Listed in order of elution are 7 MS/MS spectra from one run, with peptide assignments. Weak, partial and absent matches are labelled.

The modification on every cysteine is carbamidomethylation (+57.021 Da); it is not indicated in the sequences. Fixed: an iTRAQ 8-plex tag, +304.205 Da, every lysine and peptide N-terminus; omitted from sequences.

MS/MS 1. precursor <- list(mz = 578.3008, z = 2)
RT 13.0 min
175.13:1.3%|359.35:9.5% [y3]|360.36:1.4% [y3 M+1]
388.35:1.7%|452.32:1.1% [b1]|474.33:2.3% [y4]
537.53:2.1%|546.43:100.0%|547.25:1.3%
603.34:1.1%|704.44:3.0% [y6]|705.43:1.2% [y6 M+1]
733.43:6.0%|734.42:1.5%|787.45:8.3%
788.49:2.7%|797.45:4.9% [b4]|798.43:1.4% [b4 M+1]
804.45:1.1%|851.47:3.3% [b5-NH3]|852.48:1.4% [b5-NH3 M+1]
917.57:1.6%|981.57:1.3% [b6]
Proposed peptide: M[+15.9949]TEDALR - 0.90
Molecular formula: C40[13C]7H82N13[15N]O17S
Precursor mass error: -3.3 ppm

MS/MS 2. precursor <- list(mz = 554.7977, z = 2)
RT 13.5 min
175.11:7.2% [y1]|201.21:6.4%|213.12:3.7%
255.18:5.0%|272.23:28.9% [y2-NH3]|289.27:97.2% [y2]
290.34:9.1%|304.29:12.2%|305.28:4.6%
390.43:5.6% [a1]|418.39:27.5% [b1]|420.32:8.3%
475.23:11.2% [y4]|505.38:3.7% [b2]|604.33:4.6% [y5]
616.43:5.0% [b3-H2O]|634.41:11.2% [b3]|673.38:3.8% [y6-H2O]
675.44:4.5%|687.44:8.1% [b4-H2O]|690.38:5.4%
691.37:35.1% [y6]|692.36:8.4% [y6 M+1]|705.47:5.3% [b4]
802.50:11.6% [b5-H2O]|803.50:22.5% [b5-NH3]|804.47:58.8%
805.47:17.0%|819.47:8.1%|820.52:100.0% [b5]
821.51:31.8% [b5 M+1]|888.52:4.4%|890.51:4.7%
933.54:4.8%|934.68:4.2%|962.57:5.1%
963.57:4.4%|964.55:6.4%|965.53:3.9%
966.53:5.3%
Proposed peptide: LSEADNR - 0.90
Molecular formula: C38[13C]7H77N14[15N]O17
Precursor mass error: -1.7 ppm

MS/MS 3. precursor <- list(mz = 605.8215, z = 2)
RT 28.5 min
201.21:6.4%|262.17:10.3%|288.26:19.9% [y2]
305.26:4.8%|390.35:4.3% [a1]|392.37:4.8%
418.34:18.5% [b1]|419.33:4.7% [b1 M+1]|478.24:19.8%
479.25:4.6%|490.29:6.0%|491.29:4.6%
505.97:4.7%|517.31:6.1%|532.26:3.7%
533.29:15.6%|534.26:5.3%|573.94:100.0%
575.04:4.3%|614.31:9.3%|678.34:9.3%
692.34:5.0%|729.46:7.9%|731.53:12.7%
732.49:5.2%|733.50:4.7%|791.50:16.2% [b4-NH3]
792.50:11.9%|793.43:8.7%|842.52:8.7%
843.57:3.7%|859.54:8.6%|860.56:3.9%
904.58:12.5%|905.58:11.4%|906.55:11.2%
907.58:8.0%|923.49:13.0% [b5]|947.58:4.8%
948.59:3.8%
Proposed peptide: INM[+15.9949]EDLR - 0.30 / IDAEM[+15.9949]VGR - 0.15 / something unlisted - 0.55
The fragments do not clearly separate these candidates.

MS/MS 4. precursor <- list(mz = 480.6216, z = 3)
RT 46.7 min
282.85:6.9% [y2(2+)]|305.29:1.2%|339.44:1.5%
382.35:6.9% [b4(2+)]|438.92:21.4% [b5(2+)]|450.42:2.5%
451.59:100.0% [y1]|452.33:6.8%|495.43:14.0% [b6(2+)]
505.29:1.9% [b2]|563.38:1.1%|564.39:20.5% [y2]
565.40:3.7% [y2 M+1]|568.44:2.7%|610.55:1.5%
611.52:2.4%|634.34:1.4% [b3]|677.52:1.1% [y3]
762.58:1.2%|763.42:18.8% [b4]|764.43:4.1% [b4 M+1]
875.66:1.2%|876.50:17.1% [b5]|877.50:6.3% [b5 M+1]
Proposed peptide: AEEELIK - 0.85 / something unlisted - 0.15
Molecular formula: C50[13C]14H110N14[15N]2O20
Precursor mass error: -4.4 ppm

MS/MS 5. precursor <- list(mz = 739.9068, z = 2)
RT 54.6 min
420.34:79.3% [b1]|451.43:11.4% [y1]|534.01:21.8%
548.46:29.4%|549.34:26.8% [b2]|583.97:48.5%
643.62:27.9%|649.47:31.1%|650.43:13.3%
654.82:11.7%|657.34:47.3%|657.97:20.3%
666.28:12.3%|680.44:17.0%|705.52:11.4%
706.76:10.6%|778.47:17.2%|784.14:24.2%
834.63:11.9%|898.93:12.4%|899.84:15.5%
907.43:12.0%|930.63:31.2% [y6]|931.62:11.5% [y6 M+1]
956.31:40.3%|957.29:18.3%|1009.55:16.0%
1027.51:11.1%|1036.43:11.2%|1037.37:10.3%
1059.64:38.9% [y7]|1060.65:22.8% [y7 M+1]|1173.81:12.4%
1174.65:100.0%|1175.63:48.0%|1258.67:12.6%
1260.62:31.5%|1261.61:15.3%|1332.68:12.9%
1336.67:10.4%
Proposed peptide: DEGGHVEK - 0.40 / something unlisted - 0.60

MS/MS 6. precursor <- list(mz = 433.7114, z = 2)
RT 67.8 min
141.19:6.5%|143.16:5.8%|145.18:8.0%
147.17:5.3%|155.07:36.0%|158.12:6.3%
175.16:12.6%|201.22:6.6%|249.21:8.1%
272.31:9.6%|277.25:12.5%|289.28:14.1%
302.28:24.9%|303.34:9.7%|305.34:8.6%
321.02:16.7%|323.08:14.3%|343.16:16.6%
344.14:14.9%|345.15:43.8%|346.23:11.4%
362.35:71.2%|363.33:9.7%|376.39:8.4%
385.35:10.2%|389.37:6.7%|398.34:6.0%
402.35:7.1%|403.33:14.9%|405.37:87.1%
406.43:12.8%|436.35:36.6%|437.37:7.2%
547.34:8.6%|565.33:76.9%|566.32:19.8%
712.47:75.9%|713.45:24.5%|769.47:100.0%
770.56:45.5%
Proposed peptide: none found

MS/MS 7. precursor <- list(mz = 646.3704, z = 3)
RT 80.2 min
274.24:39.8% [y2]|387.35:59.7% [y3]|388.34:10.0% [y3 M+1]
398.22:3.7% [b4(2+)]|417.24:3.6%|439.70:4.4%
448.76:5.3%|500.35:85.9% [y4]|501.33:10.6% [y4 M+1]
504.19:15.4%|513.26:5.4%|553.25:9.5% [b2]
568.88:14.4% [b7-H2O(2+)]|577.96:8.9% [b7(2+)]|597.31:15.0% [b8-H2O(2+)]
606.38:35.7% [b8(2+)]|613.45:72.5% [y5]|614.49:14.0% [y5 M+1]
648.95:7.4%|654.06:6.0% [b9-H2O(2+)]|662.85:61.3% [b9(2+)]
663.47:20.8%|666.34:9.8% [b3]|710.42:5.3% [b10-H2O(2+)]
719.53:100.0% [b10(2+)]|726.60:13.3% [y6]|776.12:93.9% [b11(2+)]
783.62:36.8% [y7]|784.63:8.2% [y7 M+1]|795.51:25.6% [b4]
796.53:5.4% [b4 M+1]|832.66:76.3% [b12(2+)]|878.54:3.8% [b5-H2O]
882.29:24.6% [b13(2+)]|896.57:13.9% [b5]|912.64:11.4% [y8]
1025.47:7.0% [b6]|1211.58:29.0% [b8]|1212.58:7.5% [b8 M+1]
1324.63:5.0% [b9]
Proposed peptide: TM[+15.9949]LETEEGILLLVR - 0.99
Molecular formula: C78[13C]7H149N20[15N]O27S
Precursor mass error: +1.9 ppm

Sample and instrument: Organism of origin: Rattus rattus. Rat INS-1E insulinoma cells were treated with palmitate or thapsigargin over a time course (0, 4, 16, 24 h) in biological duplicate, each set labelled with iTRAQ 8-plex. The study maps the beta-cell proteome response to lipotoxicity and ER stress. Sample conditions: material: INS-1E insulinoma cells; strain: INS-1E. Proteins were subjected to digestion with trypsin. Fragmentation by CID; spectra measured on LTQ Orbitrap Velos. Fragment m/z values are accurate only to about 0.5.